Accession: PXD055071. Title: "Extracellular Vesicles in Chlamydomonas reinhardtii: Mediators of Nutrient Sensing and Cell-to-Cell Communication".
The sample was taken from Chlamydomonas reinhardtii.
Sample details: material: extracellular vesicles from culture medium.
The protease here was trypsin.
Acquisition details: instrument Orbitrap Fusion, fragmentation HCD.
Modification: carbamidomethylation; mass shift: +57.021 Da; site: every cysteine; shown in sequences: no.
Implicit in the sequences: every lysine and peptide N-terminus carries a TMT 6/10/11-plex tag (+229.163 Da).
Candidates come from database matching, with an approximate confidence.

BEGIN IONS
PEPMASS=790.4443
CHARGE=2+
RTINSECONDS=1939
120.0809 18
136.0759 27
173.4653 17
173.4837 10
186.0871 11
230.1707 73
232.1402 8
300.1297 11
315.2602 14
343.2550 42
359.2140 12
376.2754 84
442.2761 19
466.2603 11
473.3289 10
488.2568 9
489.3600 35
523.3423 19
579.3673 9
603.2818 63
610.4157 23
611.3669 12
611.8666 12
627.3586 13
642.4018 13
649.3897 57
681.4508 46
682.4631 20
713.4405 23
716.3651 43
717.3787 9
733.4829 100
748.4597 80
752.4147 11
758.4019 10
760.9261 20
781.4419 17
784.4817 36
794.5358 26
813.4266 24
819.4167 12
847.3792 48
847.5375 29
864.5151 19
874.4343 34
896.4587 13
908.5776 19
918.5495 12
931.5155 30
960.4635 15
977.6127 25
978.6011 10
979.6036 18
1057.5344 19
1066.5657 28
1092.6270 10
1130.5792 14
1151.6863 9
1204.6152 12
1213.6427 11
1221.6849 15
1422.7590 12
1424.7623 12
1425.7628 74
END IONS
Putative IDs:
* EEDLMPLFK (99%)
Mods: only the fixed ones | Molecular formula: C67[13C]8H120N12[15N]2O20S | Precursor error: +0.5 ppm | Share of listed intensity explained: 34% | Bonds covered: 7 of 8 | Measured neutral mass: 1578.874 Da | Order not shown by the fragments: P6-L7
Labelled peaks:
| m/z | ion |
|---|---|
| 376.2754 | y1 |
| 523.3423 | y2 |
| 733.4829 | y4 |
| 864.5151 | y5 |
| 977.6127 | y6 |
| 1092.6270 | y7 |
| 1221.6849 | y8 |
| 359.2140 | b1 |
| 488.2568 | b2 |
| 603.2818 | b3 |
| 716.3651 | b4 |
| 1057.5344 | b7 |
| 1204.6152 | b8 |
| 781.4419 | prec-H2O++ |
| 120.0809 | imm F |
| 230.1707 | whole tag |